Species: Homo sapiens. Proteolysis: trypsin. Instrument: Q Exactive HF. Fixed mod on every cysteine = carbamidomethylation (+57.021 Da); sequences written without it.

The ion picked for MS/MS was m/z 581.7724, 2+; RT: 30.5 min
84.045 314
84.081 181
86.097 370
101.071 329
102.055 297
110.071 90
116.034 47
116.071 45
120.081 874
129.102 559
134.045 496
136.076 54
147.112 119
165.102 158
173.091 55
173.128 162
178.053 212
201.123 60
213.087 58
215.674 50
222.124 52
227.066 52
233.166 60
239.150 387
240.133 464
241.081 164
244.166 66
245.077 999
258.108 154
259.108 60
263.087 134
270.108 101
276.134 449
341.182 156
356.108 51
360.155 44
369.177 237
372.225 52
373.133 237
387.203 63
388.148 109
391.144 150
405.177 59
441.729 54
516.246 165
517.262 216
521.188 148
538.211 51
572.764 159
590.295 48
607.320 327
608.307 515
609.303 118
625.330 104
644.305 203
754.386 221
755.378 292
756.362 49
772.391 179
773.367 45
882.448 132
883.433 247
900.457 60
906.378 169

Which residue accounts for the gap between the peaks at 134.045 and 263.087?
That is a gap of 129.042, so it matches glutamate (E) (residue mass 129.043).

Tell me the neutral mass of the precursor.
A neutral mass of 1161.530 Da follows from (m/z − 1.00728) × 2.

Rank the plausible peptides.
* QKPDGVFQED (confidence 99%)

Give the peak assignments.
245.077 y2-H2O, 120.081 immonium F, 608.307 b6-NH3, 134.045 y1, 240.133 b2-NH3, 276.134 int(FQ), 239.150 b2-H2O, 101.071 a1, 607.320 b6-H2O, 84.045 immonium E-H2O, 102.055 immonium E, 755.378 b7-NH3, 883.433 b8-NH3, 369.177 int(PDGV), 373.133 y3-H2O, 754.386 b7-H2O, 644.305 int(PDGVFQ), 84.081 immonium K-NH3, 772.391 b7, 906.378 y8, 516.246 int(PDGVF), 572.764 prec-H2O++, 341.182 int(KPD), 258.108 int(QE), 391.144 y3, 521.188 y4-NH3, 263.087 y2, 882.448 b8-H2O, 625.330 b6, 270.108 int(PDG), 900.457 b8, 405.177 int(FQE), 213.087 int(PD), 441.729 b8-H2O++, 538.211 y4, 116.034 y1-H2O

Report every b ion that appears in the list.
b6, b7 and b8.

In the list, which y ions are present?
y1, y2, y3, y4 and y8.

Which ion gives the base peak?
m/z 245.077 is y2-H2O: the last 2 residues (ED), charge 1+ after loss of water.

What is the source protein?
Complement C3 (C3, P01024), residues 1112 to 1121.